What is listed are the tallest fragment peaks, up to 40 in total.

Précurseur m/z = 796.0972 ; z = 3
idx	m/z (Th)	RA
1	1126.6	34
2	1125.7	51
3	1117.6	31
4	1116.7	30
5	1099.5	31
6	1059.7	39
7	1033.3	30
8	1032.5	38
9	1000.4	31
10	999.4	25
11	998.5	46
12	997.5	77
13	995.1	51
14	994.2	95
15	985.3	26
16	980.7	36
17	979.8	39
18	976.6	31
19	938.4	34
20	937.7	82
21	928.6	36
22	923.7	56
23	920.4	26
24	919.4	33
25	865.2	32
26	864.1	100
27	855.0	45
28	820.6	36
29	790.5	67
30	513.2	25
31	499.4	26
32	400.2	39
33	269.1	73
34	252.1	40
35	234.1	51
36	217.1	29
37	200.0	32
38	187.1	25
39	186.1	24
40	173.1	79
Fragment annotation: 269.1 = y2 | 400.2 = y3 | 513.2 = y4 | 919.4 = y16++ | 976.6 = y17++ | 1125.7 = y20++ | 820.6 = b15++ | 864.1 = b16++ | 937.7 = b17++ | 994.2 = b18++ | 1059.7 = b19++ | 1116.7 = b20++ | 985.3 = b18-H2O++
Top candidate: K(+8)GQLNADEISLR(+10)PAQSFLMNK(+8) [99%]
Error: +0.5 ppm; Explained intensity: 38%; Backbone bonds with an ion: 9 of 20; Protein match: Eukaryotic translation initiation factor 4 gamma 2 (EIF4G2, P78344); Residues: 464-484; Taxon: Homo sapiens; Precursor neutral mass: 2385.270 Da; Residues whose order the peaks leave open: G2-L4, A6-Q15

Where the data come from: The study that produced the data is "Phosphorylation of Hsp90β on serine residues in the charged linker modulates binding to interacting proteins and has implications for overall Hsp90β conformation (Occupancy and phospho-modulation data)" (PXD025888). The biological source of the sample is Homo sapiens. MS used: Orbitrap Fusion. Low-resolution MS/MS; allow 0.5 m/z on fragment masses.